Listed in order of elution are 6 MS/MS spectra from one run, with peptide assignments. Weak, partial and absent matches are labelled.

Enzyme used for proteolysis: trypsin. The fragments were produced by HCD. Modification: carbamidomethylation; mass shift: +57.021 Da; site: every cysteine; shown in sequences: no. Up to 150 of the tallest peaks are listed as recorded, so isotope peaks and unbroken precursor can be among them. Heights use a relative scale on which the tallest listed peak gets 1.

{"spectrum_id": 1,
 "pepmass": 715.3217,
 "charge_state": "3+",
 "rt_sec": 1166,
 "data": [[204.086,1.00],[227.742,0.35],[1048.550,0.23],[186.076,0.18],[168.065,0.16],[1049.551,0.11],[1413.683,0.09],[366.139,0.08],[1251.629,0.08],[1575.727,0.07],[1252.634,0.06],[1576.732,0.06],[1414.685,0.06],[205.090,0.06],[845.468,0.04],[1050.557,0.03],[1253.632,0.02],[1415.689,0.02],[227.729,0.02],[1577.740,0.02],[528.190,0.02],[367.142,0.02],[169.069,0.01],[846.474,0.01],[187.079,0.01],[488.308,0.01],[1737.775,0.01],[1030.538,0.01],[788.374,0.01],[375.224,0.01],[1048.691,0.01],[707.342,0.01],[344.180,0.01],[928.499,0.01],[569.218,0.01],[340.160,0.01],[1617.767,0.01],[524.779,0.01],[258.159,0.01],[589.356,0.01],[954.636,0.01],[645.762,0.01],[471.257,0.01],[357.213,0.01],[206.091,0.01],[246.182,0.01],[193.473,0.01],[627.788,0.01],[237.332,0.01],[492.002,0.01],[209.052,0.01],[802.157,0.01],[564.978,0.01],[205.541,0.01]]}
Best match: AN[Glycan:HexNAc4Hex3]ATIEVK - 90%
Peak assignments: 375.224 is y(3), 488.308 is y(4), 357.213 is y(3)-H2O, 168.065 is HexNAc-2H2O oxonium, 186.076 is HexNAc-H2O oxonium, 204.086 is HexNAc oxonium, 366.139 is HexHexNAc oxonium, 528.190 is Hex2HexNAc oxonium, 788.374 is Y4++, 845.468 is Y0, 1048.550 is Y1, 1251.629 is Y2, 1413.683 is Y3, 1575.727 is Y4, 1737.775 is Y5, 344.180 is internal-TIE, 169.069 is HexNAc-2H2O oxonium isotope, 187.079 is HexNAc-H2O oxonium isotope, 205.090 is HexNAc oxonium isotope, 206.091 is HexNAc oxonium 2nd isotope, 367.142 is HexHexNAc oxonium isotope, 846.474 is Y0 isotope, 1049.551 is Y1 isotope, 1050.557 is Y1 2nd isotope, 1252.634 is Y2 isotope, 1253.632 is Y2 2nd isotope, 1414.685 is Y3 isotope, 1415.689 is Y3 2nd isotope, 1576.732 is Y4 isotope, 1577.740 is Y4 2nd isotope

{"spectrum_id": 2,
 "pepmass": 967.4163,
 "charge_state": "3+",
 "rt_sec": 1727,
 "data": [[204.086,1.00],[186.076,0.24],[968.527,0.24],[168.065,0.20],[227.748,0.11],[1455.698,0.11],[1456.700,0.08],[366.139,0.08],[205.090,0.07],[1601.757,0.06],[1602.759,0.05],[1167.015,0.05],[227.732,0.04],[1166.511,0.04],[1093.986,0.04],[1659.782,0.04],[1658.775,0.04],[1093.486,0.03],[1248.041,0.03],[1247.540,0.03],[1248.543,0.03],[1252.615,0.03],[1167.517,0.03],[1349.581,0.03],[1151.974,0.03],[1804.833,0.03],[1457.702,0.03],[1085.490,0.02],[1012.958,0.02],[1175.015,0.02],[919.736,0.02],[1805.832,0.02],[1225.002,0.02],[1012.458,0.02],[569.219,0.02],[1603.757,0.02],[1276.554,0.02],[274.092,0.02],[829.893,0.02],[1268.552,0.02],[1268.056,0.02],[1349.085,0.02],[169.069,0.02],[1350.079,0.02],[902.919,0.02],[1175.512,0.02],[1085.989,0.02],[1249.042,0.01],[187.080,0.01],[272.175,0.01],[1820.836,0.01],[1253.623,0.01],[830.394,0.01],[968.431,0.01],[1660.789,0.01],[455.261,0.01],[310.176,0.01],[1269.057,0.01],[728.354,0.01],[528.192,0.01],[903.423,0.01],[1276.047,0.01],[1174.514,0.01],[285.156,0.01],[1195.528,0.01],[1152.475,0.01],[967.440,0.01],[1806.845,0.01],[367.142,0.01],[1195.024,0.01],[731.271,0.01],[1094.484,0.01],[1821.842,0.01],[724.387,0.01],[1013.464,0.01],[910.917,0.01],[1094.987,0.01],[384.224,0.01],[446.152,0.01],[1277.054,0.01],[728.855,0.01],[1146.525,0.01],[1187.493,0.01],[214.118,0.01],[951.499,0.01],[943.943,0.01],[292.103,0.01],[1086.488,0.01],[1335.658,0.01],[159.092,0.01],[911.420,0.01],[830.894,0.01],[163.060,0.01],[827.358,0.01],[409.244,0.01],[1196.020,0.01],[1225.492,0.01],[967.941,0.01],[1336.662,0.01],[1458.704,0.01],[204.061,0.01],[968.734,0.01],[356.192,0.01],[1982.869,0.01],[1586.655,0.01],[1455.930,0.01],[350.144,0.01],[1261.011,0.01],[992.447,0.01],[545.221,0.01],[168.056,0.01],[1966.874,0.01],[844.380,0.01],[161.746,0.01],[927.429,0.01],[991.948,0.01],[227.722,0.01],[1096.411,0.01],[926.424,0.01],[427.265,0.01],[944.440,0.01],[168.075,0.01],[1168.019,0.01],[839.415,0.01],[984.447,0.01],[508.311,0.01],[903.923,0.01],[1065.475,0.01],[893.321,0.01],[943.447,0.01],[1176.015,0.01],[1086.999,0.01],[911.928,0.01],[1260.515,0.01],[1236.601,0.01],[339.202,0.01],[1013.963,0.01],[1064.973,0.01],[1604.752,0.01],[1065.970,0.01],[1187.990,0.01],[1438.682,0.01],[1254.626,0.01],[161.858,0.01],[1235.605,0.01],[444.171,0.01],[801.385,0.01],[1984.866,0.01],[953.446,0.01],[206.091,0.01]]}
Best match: none found

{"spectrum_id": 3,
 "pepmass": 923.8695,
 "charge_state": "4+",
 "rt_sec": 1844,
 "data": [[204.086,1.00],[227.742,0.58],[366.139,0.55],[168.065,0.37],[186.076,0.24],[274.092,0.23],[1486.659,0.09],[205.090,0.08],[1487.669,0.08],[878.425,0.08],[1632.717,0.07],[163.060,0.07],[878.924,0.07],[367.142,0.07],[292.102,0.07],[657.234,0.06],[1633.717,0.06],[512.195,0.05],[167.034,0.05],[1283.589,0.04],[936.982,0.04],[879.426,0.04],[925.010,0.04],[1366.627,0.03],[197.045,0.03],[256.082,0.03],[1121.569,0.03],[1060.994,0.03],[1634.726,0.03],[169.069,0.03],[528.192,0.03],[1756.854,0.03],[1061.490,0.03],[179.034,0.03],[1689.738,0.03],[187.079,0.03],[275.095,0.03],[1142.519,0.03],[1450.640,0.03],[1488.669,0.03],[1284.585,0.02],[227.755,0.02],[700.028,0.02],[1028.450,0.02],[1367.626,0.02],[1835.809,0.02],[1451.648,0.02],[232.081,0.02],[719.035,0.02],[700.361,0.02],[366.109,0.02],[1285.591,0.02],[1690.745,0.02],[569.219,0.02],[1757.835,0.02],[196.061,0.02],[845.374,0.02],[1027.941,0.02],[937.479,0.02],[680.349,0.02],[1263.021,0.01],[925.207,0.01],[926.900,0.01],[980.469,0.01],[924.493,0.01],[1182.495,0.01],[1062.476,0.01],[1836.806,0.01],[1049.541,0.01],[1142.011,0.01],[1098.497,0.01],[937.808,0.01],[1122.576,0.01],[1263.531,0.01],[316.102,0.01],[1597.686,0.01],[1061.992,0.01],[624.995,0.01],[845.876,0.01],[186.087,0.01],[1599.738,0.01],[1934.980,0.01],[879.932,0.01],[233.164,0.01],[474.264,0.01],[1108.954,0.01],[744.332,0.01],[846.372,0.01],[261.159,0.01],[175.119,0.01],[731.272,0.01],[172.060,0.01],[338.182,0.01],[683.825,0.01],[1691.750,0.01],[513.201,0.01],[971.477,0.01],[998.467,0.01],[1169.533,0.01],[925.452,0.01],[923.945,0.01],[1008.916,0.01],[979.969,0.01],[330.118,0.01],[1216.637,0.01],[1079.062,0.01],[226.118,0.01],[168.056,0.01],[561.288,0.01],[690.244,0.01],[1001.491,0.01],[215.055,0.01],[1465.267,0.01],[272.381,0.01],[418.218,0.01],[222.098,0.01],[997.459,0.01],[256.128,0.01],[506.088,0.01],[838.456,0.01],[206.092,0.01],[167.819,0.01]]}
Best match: NATGMEVGWYR carrying about 2409 Da of N-glycan of unsettled composition - 90%
Peak assignments: 175.119 is y(1), 338.182 is y(2), 680.349 is y(5), 1098.497 is y(9), 1169.533 is y(10), 186.087 is b(2), 168.065 is HexNAc-2H2O oxonium, 186.076 is HexNAc-H2O oxonium, 204.086 is HexNAc oxonium, 274.092 is NeuAc-H2O oxonium, 292.102 is NeuAc oxonium, 366.139 is HexHexNAc oxonium, 512.195 is HexHexNAcFuc oxonium, 528.192 is Hex2HexNAc oxonium, 657.234 is HexHexNAcNeuAc oxonium, 845.374 is Y2++, 1283.589 is Y0, 1486.659 is Y1, 1632.717 is Y1+Fuc, 1689.738 is Y2, 1835.809 is Y2+Fuc, 169.069 is HexNAc-2H2O oxonium isotope, 187.079 is HexNAc-H2O oxonium isotope, 205.090 is HexNAc oxonium isotope, 206.092 is HexNAc oxonium 2nd isotope, 275.095 is NeuAc-H2O oxonium isotope, 367.142 is HexHexNAc oxonium isotope, 513.201 is HexHexNAcFuc oxonium isotope, 845.876 is Y2++ isotope, 846.372 is Y2++ 2nd isotope, 1284.585 is Y0 isotope, 1285.591 is Y0 2nd isotope, 1487.669 is Y1 isotope, 1488.669 is Y1 2nd isotope, 1633.717 is Y1+Fuc isotope, 1634.726 is Y1+Fuc 2nd isotope, 1690.745 is Y2 isotope, 1691.750 is Y2 2nd isotope, 1836.806 is Y2+Fuc isotope

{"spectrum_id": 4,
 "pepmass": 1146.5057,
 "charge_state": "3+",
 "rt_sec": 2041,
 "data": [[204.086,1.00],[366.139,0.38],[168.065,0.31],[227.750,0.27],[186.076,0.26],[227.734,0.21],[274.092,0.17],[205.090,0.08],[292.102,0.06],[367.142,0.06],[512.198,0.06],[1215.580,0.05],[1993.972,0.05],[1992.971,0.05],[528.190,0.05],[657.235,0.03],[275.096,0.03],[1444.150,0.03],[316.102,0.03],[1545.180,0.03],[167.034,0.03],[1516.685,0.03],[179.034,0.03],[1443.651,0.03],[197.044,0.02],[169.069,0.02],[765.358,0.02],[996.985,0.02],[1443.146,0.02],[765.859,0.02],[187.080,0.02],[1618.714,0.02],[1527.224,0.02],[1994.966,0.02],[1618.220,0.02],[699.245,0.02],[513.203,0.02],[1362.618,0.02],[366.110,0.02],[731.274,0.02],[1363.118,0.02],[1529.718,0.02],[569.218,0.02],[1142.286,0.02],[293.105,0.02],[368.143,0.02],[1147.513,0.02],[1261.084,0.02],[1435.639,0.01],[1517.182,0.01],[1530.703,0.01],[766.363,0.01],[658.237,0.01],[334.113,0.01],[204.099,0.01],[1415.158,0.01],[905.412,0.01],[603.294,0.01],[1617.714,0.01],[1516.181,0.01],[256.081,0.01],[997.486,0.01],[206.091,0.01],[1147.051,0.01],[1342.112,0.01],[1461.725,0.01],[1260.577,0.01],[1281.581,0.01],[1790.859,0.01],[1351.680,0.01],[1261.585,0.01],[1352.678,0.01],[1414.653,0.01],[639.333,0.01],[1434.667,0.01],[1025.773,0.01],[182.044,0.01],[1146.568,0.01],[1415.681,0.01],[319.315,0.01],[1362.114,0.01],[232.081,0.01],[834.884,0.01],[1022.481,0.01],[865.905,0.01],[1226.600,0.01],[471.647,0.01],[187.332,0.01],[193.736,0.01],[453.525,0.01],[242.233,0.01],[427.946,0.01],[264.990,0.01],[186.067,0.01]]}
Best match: FLNVTPNVEVNVECR plus an N-glycan near 1648 Da; its composition is open - 90%
Peak assignments: 905.412 is y(7), 1215.580 is y(10), 1529.718 is y(13), 765.358 is y(13)++, 168.065 is HexNAc-2H2O oxonium, 186.076 is HexNAc-H2O oxonium, 204.086 is HexNAc oxonium, 366.139 is HexHexNAc oxonium, 512.198 is HexHexNAcFuc oxonium, 528.190 is Hex2HexNAc oxonium, 996.985 is Y1++, 1260.577 is Y4++, 1992.971 is Y1, 169.069 is HexNAc-2H2O oxonium isotope, 187.080 is HexNAc-H2O oxonium isotope, 205.090 is HexNAc oxonium isotope, 206.091 is HexNAc oxonium 2nd isotope, 367.142 is HexHexNAc oxonium isotope, 368.143 is HexHexNAc oxonium 2nd isotope, 513.203 is HexHexNAcFuc oxonium isotope, 765.859 is y(13)++ isotope, 766.363 is y(13)++ 2nd isotope, 997.486 is Y1++ isotope, 1261.084 is Y4++ isotope, 1261.585 is Y4++ 2nd isotope, 1993.972 is Y1 isotope, 1994.966 is Y1 2nd isotope

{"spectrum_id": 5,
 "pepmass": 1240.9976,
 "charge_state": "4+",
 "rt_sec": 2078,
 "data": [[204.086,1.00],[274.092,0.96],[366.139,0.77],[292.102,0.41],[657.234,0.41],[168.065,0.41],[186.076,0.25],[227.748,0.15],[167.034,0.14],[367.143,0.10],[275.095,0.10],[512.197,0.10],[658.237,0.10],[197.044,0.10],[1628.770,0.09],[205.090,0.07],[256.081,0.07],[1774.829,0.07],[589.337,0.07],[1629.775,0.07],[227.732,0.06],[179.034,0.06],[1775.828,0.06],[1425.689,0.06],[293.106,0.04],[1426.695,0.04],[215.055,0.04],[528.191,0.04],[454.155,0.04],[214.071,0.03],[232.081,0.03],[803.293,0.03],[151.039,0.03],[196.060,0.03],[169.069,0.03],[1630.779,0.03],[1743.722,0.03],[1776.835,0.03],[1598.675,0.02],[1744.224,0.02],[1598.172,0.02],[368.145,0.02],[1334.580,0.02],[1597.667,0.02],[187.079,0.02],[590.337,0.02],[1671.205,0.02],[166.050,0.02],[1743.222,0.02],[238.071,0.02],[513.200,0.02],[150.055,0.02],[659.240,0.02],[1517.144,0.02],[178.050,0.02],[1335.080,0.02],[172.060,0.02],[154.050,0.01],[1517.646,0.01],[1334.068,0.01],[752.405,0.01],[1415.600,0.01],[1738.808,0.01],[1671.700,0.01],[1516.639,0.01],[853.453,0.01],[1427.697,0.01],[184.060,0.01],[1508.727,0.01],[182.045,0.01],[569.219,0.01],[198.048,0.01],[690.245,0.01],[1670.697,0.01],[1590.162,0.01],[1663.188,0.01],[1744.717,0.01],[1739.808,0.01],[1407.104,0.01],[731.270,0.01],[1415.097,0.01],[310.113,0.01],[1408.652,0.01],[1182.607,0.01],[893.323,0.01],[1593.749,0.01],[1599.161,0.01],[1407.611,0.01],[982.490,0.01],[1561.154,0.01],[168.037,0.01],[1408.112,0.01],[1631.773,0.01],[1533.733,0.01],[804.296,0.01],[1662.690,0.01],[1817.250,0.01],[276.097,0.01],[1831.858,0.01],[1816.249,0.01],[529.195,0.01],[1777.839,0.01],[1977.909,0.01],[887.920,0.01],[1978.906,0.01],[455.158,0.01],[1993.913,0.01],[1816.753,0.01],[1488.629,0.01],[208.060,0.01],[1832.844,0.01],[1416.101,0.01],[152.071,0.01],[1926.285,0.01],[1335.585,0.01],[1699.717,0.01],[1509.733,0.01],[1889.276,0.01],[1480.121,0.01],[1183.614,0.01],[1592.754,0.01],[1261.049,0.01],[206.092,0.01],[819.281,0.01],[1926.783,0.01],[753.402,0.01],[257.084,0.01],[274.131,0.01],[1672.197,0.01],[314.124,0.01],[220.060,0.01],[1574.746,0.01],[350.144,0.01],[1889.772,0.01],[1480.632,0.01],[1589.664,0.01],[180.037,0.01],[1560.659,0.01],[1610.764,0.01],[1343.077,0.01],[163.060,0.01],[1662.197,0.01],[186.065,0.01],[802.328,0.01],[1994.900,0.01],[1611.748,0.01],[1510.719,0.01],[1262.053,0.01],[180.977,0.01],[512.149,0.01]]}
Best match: N[Glycan:HexNAc6Hex8Fuc1NeuAc3]ESLETYPLTMK picked at isotope +1 - 90%
Peak assignments: 589.337 is y(5), 752.405 is y(6), 853.453 is y(7), 1182.607 is y(10), 168.065 is HexNAc-2H2O oxonium, 186.076 is HexNAc-H2O oxonium, 204.086 is HexNAc oxonium, 274.092 is NeuAc-H2O oxonium, 292.102 is NeuAc oxonium, 366.139 is HexHexNAc oxonium, 512.197 is HexHexNAcFuc oxonium, 528.191 is Hex2HexNAc oxonium, 657.234 is HexHexNAcNeuAc oxonium, 1425.689 is Y0, 1628.770 is Y1, 1774.829 is Y1+Fuc, 169.069 is HexNAc-2H2O oxonium isotope, 187.079 is HexNAc-H2O oxonium isotope, 205.090 is HexNAc oxonium isotope, 206.092 is HexNAc oxonium 2nd isotope, 275.095 is NeuAc-H2O oxonium isotope, 276.097 is NeuAc-H2O oxonium 2nd isotope, 293.106 is NeuAc oxonium isotope, 367.143 is HexHexNAc oxonium isotope, 368.145 is HexHexNAc oxonium 2nd isotope, 513.200 is HexHexNAcFuc oxonium isotope, 529.195 is Hex2HexNAc oxonium isotope, 590.337 is y(5) isotope, 658.237 is HexHexNAcNeuAc oxonium isotope, 659.240 is HexHexNAcNeuAc oxonium 2nd isotope, 753.402 is y(6) isotope, 1183.614 is y(10) isotope, 1426.695 is Y0 isotope, 1427.697 is Y0 2nd isotope, 1629.775 is Y1 isotope, 1630.779 is Y1 2nd isotope, 1631.773 is Y1 3rd isotope, 1775.828 is Y1+Fuc isotope, 1776.835 is Y1+Fuc 2nd isotope, 1777.839 is Y1+Fuc 3rd isotope

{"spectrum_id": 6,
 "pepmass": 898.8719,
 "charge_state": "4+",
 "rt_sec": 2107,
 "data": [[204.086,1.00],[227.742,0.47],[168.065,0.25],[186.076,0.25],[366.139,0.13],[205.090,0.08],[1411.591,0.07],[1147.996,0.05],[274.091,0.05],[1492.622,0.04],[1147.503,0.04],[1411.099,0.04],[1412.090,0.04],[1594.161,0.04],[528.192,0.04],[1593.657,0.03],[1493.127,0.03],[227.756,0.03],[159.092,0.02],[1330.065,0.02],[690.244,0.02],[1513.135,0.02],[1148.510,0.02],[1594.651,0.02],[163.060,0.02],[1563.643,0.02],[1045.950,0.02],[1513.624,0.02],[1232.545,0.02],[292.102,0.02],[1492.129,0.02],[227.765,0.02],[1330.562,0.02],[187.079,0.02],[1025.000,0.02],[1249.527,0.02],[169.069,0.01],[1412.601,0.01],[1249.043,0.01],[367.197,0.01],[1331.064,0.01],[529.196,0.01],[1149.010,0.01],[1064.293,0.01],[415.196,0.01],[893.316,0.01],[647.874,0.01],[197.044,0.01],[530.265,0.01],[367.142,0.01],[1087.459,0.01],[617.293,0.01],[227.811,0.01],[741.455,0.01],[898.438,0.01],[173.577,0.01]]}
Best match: LDWLGNCSGLNDESYGYK plus an N-glycan near 1502 Da; its composition is open - 90%
Peak assignments: 367.197 is y(3), 530.265 is y(4), 617.293 is y(5), 1232.545 is y(11), 1563.643 is y(14), 415.196 is b(3), 168.065 is HexNAc-2H2O oxonium, 186.076 is HexNAc-H2O oxonium, 204.086 is HexNAc oxonium, 366.139 is HexHexNAc oxonium, 528.192 is Hex2HexNAc oxonium, 1045.950 is Y0++, 1147.503 is Y1++, 1249.043 is Y2++, 1330.065 is Y3++, 1411.099 is Y4++, 1492.129 is Y5++, 159.092 is immonium W, 169.069 is HexNAc-2H2O oxonium isotope, 187.079 is HexNAc-H2O oxonium isotope, 205.090 is HexNAc oxonium isotope, 367.142 is HexHexNAc oxonium isotope, 529.196 is Hex2HexNAc oxonium isotope, 1147.996 is Y1++ isotope, 1330.562 is Y3++ isotope, 1331.064 is Y3++ 2nd isotope, 1411.591 is Y4++ isotope, 1412.090 is Y4++ 2nd isotope, 1412.601 is Y4++ 3rd isotope, 1492.622 is Y5++ isotope, 1493.127 is Y5++ 2nd isotope